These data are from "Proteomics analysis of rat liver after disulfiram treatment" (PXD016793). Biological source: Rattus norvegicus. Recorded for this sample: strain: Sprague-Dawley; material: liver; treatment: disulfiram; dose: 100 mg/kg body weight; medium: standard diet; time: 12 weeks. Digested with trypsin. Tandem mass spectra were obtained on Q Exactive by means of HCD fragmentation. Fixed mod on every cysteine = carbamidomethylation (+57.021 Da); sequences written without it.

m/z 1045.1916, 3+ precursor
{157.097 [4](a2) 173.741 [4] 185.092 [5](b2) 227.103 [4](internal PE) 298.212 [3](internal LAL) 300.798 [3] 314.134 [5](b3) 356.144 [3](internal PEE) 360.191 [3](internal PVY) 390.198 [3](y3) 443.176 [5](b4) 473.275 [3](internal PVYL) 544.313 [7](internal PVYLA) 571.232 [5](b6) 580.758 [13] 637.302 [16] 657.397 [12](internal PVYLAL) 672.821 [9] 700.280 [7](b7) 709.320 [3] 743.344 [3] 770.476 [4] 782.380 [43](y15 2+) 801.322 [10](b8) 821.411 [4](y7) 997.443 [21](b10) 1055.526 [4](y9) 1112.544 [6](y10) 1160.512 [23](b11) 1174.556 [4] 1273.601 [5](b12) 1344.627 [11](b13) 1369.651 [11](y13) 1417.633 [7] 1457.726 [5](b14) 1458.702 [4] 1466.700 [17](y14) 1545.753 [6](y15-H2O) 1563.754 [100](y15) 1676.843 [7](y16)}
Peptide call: SPEEGAETPVYLALLPPGAEGPHGQFVQDK
Est. probability: 70%
Other possibilities: PSEEGAETPVYLALLPPGAEGPHGQFVQDK (prob. 30%)